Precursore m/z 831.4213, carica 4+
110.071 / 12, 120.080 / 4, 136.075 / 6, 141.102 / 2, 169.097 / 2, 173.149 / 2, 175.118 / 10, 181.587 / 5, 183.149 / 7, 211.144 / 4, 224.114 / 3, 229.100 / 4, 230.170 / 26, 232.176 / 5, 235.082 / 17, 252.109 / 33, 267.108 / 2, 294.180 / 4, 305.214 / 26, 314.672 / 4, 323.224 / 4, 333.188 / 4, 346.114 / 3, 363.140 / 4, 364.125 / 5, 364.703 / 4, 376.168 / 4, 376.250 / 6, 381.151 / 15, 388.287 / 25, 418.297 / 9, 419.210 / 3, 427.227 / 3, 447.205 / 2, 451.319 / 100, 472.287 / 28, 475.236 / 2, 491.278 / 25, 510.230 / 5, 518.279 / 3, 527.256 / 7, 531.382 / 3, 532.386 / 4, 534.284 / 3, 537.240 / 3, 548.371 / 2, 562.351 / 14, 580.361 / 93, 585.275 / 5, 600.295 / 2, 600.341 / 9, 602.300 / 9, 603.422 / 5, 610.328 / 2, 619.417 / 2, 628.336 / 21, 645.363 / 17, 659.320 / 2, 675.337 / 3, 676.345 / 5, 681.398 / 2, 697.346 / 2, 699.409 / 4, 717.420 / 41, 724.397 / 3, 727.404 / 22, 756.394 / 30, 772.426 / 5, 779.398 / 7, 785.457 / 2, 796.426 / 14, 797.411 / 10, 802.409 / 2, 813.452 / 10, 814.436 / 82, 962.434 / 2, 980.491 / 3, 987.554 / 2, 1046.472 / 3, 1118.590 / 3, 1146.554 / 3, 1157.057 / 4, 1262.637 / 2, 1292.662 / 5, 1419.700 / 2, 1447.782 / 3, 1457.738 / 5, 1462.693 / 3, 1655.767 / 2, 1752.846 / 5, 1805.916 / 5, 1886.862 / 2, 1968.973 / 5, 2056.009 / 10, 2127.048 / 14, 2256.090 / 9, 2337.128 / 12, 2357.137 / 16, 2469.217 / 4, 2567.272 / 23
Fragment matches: no ion series assigned
Plausible peptides: no reliable match
Observed mass: 3321.656 Da

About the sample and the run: The material is from Mus musculus. Sample conditions: material: chondrocytes; extract: total protein (unenriched); fraction: 02. Enzyme: trypsin. Acquisition was done on Orbitrap Fusion Lumos.